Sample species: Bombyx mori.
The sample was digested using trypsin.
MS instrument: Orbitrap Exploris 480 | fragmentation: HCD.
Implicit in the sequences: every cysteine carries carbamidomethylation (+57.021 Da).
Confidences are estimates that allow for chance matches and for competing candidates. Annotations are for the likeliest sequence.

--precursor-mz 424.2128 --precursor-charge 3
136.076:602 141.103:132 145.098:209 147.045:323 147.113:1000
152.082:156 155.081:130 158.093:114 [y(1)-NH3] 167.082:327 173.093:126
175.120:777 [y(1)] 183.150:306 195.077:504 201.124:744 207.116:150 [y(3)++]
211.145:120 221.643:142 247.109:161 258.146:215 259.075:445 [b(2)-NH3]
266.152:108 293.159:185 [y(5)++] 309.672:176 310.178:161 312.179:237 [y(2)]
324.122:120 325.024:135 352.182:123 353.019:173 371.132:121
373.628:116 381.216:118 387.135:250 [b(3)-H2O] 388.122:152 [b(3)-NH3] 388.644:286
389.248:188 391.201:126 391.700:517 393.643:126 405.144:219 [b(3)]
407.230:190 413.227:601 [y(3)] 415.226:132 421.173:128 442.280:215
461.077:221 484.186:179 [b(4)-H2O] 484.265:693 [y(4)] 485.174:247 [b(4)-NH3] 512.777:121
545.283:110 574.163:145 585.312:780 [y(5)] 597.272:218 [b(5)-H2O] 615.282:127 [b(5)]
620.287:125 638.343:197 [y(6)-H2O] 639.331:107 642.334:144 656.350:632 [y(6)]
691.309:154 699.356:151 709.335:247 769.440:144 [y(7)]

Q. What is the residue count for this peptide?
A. Number of residues: 11.

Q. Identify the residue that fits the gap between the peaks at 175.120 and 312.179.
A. The interval measures 137.059 and matches histidine (H), residue mass 137.059.

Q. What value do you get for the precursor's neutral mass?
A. Evaluating 3 × (m/z − 1.00728) gives 1269.617 Da.

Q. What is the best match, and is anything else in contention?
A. QM(ox)EPLATATHR
Probability correct: 99%

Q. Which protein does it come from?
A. Trifunctional purine biosynthetic protein adenosine-3 (A0A8R1WJ54), residues 453 to 463.